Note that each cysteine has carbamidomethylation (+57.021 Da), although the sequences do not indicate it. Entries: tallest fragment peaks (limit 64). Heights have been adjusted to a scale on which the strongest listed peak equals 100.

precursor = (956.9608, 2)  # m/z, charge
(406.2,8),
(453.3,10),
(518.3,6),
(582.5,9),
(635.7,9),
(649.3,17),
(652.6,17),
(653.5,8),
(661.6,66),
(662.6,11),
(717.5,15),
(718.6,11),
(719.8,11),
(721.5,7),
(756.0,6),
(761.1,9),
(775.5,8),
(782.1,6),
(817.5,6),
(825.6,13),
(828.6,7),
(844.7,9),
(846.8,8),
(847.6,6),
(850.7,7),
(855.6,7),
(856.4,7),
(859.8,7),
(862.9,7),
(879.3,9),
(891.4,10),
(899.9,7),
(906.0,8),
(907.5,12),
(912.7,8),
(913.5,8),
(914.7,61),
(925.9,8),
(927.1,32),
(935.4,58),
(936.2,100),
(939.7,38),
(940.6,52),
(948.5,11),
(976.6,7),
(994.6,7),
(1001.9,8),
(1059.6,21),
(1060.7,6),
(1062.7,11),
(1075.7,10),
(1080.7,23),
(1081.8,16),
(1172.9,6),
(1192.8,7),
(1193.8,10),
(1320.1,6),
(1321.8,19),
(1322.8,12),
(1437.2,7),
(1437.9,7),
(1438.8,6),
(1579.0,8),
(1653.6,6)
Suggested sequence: [Carbamyl]-GYAAADGAISFEAQRNTK - 0.90
Modifications: carbamylation on the N-terminus | Monoisotopic mass: 1911.9075 Da | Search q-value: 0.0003
Assigned peaks:
518.3 y4
717.5 y6
846.8 y7
1080.7 y9
1193.8 y10
1321.8 y12
661.6 y12^2
1579.0 y15
825.6 y16^2
406.2 b4
649.3 b7
828.6 y7-H2O
976.6 y8-NH3
1062.7 y9-H2O
652.6 y12-H2O^2
1081.8 y9 M+1
1322.8 y12 M+1

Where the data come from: Taxonomy: Bacillus subtilis subsp. subtilis str. 168. The sample: strain: 168 trp+; material: cells; extract: Lys-C digest; method: LTQ Orbitrap Elite, CID. Note that fragmentation was by CID. The fragment scans are low resolution (about ±0.5 m/z).